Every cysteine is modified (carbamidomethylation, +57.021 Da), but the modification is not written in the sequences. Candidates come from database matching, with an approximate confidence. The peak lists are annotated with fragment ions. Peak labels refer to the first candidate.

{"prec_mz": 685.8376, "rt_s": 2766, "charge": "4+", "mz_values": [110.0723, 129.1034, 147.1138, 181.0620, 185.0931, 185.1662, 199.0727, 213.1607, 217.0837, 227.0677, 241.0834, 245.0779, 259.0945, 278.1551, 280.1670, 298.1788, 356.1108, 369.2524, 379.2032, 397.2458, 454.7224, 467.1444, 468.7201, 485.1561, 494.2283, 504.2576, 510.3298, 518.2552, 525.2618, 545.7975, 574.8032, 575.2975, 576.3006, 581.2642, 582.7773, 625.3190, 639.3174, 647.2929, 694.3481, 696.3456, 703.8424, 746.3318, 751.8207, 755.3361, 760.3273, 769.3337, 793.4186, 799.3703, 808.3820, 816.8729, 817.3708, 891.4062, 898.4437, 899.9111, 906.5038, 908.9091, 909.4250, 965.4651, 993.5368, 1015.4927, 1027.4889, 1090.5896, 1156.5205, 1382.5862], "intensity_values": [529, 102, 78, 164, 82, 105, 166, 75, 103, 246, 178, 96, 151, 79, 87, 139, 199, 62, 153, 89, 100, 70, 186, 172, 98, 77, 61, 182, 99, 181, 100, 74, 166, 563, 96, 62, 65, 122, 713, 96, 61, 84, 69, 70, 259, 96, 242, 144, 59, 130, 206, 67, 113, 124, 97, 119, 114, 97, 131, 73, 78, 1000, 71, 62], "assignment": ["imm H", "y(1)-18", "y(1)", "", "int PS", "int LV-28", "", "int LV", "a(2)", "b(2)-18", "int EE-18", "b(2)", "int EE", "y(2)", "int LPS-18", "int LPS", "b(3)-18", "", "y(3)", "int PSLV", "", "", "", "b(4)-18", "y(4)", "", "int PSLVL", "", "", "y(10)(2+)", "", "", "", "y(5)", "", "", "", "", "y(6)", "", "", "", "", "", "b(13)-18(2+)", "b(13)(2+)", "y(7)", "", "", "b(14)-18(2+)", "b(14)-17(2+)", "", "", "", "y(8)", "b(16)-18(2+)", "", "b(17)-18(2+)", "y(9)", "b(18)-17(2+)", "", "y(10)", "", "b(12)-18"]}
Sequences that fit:
  EDEEVEADRNVNHLPSLVLSDTMK - near certain, 99%
Formula: C114H186N32O44S; Monoisotopic mass: 2739.3021 Da; Bond coverage: 12 of 23; Protein: Coiled-coil domain-containing protein 117 (CCDC117, Q8IWD4); Position in protein: 159-182; Neutral mass: 2739.321 Da; Order not shown by the fragments: E1-D2, E3-H13

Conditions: In terms of species, the sample is from Homo sapiens. Dissociation method: HCD.